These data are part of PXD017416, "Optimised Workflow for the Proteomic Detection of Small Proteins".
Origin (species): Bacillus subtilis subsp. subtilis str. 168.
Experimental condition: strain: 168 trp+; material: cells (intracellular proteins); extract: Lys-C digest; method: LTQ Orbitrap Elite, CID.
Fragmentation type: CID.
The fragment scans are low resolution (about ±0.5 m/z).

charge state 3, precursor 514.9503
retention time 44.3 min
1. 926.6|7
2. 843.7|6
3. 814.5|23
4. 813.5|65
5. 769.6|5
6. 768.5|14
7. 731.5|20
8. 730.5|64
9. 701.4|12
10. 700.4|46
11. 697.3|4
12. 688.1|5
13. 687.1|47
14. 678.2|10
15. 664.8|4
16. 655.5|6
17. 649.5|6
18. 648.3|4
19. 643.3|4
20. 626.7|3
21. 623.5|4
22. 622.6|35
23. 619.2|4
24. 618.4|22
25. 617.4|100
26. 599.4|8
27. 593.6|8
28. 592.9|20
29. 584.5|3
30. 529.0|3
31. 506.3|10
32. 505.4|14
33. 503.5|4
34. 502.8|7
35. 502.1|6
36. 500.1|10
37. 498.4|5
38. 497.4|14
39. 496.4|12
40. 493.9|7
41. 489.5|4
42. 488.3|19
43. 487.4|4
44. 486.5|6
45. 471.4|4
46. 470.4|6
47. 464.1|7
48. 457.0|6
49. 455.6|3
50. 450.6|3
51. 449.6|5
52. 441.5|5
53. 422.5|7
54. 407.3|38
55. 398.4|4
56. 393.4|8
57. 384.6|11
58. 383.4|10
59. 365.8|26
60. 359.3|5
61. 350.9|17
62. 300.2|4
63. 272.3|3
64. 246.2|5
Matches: {"(cam)-LERDELIEELVK": "70%", "LE(cam)RDELIEELVK": "15%"}
These differ only in where the modification sits.
Protein: UPF0297 protein YrzL (yrzL, Q7WY61)
Position in protein: 68-79
Species: Bacillus subtilis
Neutral mass: 1541.829 Da
Fragment annotation for the first candidate: y2 (246.2), y3 (359.3), y4 (488.3), y5 (617.4), y6 (730.5), y6^2 (365.8), y7 (843.7), y7^2 (422.5), y10^2 (622.6), y11^2 (687.1), b2 (300.2), b5 (700.4), b5^2 (350.9), b6 (813.5), b6^2 (407.3), b7 (926.6), b9^2 (592.9), b10^2 (649.5), y4-18 (470.4), y5-18 (599.4), a2 (272.3), y4 iso1 (489.5), y5 iso1 (618.4), b5 iso1 (701.4), y6 iso1 (731.5), b6 iso1 (814.5)